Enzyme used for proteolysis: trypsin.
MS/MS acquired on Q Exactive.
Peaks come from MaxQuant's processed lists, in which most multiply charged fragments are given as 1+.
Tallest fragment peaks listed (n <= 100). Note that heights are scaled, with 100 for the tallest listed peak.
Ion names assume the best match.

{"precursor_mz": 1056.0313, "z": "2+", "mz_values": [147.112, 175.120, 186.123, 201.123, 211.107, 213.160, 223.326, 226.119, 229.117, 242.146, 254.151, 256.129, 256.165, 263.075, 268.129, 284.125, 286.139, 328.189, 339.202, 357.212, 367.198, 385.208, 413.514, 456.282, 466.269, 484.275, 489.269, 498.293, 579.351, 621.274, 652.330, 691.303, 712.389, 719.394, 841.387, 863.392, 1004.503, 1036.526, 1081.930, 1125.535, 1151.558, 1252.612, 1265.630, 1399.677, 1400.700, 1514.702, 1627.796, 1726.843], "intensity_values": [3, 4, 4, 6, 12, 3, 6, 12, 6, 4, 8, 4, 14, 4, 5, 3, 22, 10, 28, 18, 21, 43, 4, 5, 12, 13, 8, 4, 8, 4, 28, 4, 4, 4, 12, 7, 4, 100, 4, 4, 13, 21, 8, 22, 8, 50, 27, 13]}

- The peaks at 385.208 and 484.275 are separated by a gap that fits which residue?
  The interval measures 99.067 and matches valine (V), residue mass 99.068.

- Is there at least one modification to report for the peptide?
  No reportable modification.

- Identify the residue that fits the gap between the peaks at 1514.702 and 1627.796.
  gap=113.094; residue=leucine or isoleucine (L/I); residue mass=113.084

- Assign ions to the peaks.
  147.11 is y1; 489.27 is y4; 652.33 is y5; 1036.53 is y9; 1151.56 is y10; 1252.61 is y11; 1399.68 is y12; 1514.70 is y13; 1627.80 is y14; 1726.84 is y15; 229.12 is b2; 286.14 is b3; 385.21 is b4; 484.28 is b5; 712.39 is b7; 211.11 is b2-H2O; 268.13 is b3-H2O; 367.20 is b4-H2O; 466.27 is b5-H2O; 579.35 is b6-H2O; 201.12 is a2; 357.21 is a4; 456.28 is a5; 213.16 is int VI; 256.17 is int VGV; 328.19 is int VID

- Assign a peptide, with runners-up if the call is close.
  {"EVGVVIDFTDPSTVYENVK": "very strong, 99%"}